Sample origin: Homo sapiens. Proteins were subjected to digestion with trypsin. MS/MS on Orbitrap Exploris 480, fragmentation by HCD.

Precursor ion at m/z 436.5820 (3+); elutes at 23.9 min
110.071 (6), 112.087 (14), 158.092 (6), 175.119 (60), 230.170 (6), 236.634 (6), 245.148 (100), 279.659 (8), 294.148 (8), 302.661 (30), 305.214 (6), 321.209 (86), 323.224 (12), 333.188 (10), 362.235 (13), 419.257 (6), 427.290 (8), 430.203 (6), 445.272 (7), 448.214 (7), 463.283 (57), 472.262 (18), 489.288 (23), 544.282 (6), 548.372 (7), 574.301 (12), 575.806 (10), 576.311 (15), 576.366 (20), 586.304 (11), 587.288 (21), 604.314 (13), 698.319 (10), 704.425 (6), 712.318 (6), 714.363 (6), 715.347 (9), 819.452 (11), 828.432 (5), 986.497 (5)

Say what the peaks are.
112.087 → R-NH3 immonium
158.092 → y1-NH3
175.119 → y1
236.634 → y4-NH3++
245.148 → y4++
294.148 → y5-NH3++
302.661 → y5++
305.214 → intact tag
362.235 → b1
430.203 → internal DGTR
445.272 → b2-H2O
463.283 → b2
472.262 → y4-NH3
489.288 → y4
548.372 → a3
576.366 → b3
586.304 → y5-H2O
587.288 → y5-NH3
604.314 → y5
704.425 → b4
714.363 → y6-H2O
715.347 → y6-NH3
819.452 → b5
828.432 → y7-NH3

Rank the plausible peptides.
- (tmtpro)-GTLQDGTRR (prob. 99%)

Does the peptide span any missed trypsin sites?
Missed sites: 1, after R8.

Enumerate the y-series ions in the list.
y1, y4 and y5.